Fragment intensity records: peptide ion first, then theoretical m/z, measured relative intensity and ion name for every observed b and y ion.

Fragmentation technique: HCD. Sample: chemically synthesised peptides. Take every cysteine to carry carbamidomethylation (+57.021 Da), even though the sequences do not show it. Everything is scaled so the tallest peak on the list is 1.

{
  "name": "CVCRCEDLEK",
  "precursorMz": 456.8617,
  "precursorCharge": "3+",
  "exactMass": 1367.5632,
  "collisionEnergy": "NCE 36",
  "peakList": [[147.11, 1.000, "y1"], [260.11, 0.243, "b2"], [276.16, 0.232, "y2"], [389.24, 0.293, "y3"], [475.22, 0.150, "y7^2"], [490.67, 0.059, "b7^2"], [504.27, 0.154, "y4"], [555.24, 0.601, "y8^2"], [576.24, 0.056, "b4"], [604.77, 0.161, "y9^2"], [980.34, 0.407, "b7"]]
}

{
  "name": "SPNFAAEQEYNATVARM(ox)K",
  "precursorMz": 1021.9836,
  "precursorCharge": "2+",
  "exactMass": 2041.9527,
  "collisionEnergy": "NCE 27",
  "peakList": [[446.20, 0.650, "b4"], [450.25, 0.174, "y3"], [517.24, 0.612, "b5"], [521.29, 0.578, "y4"], [588.28, 0.443, "b6"], [620.35, 0.138, "y5"], [717.32, 0.596, "b7"], [721.40, 0.202, "y6"], [763.87, 0.154, "y13^2"], [799.39, 0.244, "y14^2"], [845.38, 0.217, "b8"], [872.92, 0.580, "y15^2"], [906.48, 0.484, "y8"], [929.94, 0.795, "y16^2"], [974.42, 0.199, "b9"], [978.47, 0.649, "y17^2"], [1069.55, 0.689, "y9"], [1198.59, 0.408, "y10"], [1326.65, 0.897, "y11"], [1455.69, 1.000, "y12"], [1526.73, 0.802, "y13"], [1597.76, 0.422, "y14"]]
}

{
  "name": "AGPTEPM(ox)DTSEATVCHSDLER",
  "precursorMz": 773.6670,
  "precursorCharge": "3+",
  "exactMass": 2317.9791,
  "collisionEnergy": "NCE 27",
  "peakList": [[175.12, 0.032, "y1"], [226.12, 0.019, "b3"], [304.16, 0.005, "y2"], [327.17, 0.026, "b4"], [378.69, 0.006, "y6^2"], [417.25, 0.045, "y3"], [456.21, 0.087, "b5"], [458.70, 0.026, "y7^2"], [508.23, 0.007, "y8^2"], [532.27, 0.008, "y4"], [558.76, 0.008, "y9^2"], [594.28, 0.015, "y10^2"], [619.30, 0.056, "y5"], [658.80, 0.006, "y11^2"], [702.31, 0.032, "y12^2"], [752.84, 0.050, "y13^2"], [756.36, 0.072, "y6"], [810.35, 0.045, "y14^2"], [883.87, 0.042, "y15^2"], [916.39, 0.127, "y7"], [932.40, 1.000, "y16^2"], [996.92, 0.060, "y17^2"], [1015.46, 0.054, "y8"], [1047.44, 0.050, "y18^2"], [1095.97, 0.007, "y19^2"], [1116.51, 0.056, "y9"], [1187.55, 0.055, "y10"], [1316.59, 0.023, "y11"], [1403.60, 0.024, "b14"], [1403.62, 0.024, "y12"], [1504.67, 0.012, "y13"], [1619.70, 0.017, "y14"]]
}

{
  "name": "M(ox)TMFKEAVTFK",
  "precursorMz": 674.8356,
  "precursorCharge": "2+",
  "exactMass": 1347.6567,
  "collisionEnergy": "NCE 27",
  "peakList": [[147.11, 0.783, "y1"], [249.09, 0.975, "b2"], [294.18, 0.896, "y2"], [380.13, 0.522, "b3"], [395.23, 0.779, "y3"], [411.74, 0.042, "y7^2"], [428.19, 0.025, "b7^2"], [477.72, 0.031, "b8^2"], [485.27, 0.079, "y8^2"], [494.30, 0.168, "y4"], [527.20, 0.207, "b4"], [528.25, 0.105, "b9^2"], [550.79, 0.527, "y9^2"], [565.33, 0.348, "y5"], [601.32, 0.360, "y10^2"], [655.29, 0.063, "b5"], [694.38, 0.716, "y6"], [784.34, 0.149, "b6"], [822.47, 0.653, "y7"], [855.37, 0.187, "b7"], [954.44, 0.373, "b8"], [969.54, 1.000, "y8"], [1055.49, 0.304, "b9"], [1100.58, 0.676, "y9"], [1201.63, 0.152, "y10"], [1202.56, 0.269, "b10"]]
}